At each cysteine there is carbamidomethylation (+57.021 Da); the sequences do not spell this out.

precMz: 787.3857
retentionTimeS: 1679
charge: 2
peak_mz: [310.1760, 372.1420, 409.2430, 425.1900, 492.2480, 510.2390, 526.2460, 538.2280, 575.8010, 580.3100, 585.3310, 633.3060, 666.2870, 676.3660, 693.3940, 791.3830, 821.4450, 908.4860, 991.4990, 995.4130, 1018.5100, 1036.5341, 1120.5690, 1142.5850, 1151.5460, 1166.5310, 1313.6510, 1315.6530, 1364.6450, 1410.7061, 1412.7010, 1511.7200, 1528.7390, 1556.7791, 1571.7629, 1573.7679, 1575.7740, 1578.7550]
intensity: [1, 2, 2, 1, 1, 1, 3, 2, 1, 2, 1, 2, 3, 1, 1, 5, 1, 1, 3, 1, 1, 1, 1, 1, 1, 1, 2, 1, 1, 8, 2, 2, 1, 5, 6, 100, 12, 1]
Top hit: YPYNQSQLGNVYK (probable, 90%)
Mods: none; Elemental formula: C72H104N18O22; Precursor mass error: -0.3 ppm; Matched intensity: 69%; Bonds covered: 10 of 12; Source protein: Outer membrane protein-like protein (Fjoh_3070, A5FFD1); Protein positions: 168-180; Organism: Flavobacterium johnsoniae
Annotation: [(310.18, "y2"), (409.24, "y3"), (580.31, "y5"), (693.39, "y6"), (821.45, "y7"), (908.49, "y8"), (1036.53, "y9"), (575.80, "y10^2"), (1313.65, "y11"), (1410.71, "y12"), (538.23, "b4"), (666.29, "b5"), (676.37, "y6-17"), (510.24, "a4"), (1573.77, "parent")]

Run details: The sample under study is from Flavobacterium johnsoniae. The proteins underwent trypsin digestion. Instrument = timsTOF Pro.